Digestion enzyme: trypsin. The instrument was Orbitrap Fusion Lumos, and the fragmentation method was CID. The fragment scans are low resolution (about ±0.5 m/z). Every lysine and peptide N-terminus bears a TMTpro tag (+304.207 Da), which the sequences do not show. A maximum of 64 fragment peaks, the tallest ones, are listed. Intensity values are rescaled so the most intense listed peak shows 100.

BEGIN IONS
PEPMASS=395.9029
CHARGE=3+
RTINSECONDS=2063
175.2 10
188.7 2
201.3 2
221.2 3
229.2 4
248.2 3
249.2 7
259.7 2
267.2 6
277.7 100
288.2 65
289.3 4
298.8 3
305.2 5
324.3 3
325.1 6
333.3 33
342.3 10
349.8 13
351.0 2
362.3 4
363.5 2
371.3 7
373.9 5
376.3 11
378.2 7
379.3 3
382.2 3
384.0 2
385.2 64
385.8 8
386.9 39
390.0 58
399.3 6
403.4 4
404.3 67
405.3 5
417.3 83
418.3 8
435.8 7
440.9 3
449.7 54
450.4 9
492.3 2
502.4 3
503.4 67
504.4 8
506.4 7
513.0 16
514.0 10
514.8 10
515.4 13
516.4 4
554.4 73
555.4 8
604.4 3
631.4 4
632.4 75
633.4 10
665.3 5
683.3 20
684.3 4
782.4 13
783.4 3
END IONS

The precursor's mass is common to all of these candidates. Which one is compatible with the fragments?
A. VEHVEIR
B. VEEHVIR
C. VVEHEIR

VVEHEIR, candidate C. How many b and y ions does each candidate match? 9 for A, 7 for B and 14 for C.

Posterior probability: 99%
Assignments: 175.2 [y1+]; 277.7 [y4++]; 288.2 [y2+]; 342.3 [y5++]; 376.3 [a1+ or b4-H2O++]; 385.2 [b4++]; 390.0 [precursor-H2O+++]; 399.3 [y3-H2O+]; 404.3 [b1+]; 405.3 [b1+ isotope]; 417.3 [y3+]; 418.3 [y3+ isotope]; 449.7 [b5++]; 503.4 [b2+]; 504.4 [b2+ isotope]; 506.4 [b6++]; 554.4 [y4+]; 555.4 [y4+ isotope]; 604.4 [a3+]; 632.4 [b3+]; 633.4 [b3+ isotope]; 683.3 [y5+]; 684.3 [y5+ isotope]; 782.4 [y6+]; 783.4 [y6+ isotope]